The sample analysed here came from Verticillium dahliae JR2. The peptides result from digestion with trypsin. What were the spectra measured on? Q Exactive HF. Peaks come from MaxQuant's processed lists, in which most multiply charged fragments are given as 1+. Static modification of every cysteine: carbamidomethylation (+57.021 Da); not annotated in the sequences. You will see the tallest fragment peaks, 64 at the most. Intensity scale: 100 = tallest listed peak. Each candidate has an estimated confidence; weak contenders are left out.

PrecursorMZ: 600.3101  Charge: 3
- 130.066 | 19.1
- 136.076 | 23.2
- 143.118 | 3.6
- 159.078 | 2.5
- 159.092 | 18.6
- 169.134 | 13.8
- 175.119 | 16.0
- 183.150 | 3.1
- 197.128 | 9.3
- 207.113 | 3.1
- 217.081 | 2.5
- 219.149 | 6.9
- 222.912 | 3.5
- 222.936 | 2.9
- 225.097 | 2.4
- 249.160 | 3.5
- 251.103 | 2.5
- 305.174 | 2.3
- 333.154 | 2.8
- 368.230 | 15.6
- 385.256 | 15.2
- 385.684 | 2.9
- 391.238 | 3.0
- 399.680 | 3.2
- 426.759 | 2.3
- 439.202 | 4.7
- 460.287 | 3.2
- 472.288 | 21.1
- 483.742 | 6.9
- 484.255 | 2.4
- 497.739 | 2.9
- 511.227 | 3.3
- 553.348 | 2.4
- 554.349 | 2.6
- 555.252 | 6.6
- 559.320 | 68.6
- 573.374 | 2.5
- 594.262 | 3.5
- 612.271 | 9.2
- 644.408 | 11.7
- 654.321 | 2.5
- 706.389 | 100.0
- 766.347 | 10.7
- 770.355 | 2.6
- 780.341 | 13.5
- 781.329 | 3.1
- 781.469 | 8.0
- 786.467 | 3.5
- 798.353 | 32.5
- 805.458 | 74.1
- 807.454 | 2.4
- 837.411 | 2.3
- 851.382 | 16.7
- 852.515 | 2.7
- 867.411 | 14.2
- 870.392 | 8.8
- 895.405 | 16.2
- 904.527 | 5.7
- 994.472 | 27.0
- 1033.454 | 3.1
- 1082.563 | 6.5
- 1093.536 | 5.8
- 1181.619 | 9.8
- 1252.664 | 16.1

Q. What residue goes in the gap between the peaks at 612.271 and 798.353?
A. The interval measures 186.082 and matches tryptophan (W), residue mass 186.079.

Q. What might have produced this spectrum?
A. TGNTHTWPVVFSSPIR
Conf.: 0.99

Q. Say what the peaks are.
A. 175.12 (y1); 385.26 (y3); 472.29 (y4); 559.32 (y5); 706.39 (y6); 805.46 (y7); 904.53 (y8); 159.08 (b2); 511.23 (b5); 612.27 (b6); 798.35 (b7); 399.68 (b7(2+)); 895.41 (b8); 994.47 (b9); 497.74 (b9(2+)); 1093.54 (b10); 368.23 (y3-NH3); 594.26 (b6-H2O); 780.34 (b7-H2O); 781.33 (b7-NH3); 439.20 (b8-H2O(2+)); 770.36 (a7); 867.41 (a8); 169.13 (int PV-CO); 197.13 (int PV); 484.26 (int TWPV); 159.09 (Imm-W)

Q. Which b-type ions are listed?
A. b2, b5, b6, b7, b8, b9 and b10.